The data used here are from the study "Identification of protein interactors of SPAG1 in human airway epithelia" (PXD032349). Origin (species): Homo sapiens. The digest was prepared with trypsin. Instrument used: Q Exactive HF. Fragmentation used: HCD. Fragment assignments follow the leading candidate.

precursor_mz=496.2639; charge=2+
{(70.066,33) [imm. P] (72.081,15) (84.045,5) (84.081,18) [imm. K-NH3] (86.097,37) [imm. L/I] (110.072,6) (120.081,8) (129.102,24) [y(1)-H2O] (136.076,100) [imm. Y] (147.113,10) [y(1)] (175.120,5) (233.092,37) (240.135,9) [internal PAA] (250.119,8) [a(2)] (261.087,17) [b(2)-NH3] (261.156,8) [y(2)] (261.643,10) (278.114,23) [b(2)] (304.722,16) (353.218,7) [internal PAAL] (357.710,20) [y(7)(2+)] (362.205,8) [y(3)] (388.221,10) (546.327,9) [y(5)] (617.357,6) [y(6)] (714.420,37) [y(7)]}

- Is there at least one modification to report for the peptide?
  None to report.

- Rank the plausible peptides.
  #1 YNPAALTNK [firm, 99%]

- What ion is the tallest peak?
  The peak at m/z 136.076 comes from imm. Y, that is, the immonium ion of tyrosine.

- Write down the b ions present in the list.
  b2.